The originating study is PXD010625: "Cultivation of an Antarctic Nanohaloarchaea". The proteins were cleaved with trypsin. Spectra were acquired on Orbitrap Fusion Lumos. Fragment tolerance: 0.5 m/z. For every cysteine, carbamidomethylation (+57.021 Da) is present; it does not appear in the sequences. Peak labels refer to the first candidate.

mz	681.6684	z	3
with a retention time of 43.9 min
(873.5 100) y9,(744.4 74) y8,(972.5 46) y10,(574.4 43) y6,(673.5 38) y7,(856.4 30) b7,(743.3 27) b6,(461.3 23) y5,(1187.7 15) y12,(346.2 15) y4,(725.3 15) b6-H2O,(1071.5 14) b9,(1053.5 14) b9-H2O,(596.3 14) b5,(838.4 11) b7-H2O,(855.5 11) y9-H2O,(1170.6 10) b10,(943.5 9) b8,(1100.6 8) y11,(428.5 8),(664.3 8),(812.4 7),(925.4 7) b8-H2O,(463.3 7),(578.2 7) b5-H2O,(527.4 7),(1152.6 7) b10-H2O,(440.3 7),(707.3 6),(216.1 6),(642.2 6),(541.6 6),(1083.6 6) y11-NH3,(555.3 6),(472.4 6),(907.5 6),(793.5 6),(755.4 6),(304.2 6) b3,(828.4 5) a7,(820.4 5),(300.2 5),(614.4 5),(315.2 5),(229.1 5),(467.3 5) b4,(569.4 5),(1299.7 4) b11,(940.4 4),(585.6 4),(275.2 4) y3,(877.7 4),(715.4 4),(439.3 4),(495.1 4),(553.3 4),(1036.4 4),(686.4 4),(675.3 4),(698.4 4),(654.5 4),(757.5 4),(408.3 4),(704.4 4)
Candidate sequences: {"TSDYEFLSQVEAVIDAGAK": 0.99}
Modifications: none
Formula: C90H139N21O33
Calculated monoisotopic mass: 2041.9844 Da
Precursor mass error: -0.5 ppm
Cleavages seen: 14 of 18
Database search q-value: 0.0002
Neutral mass: 2041.983 Da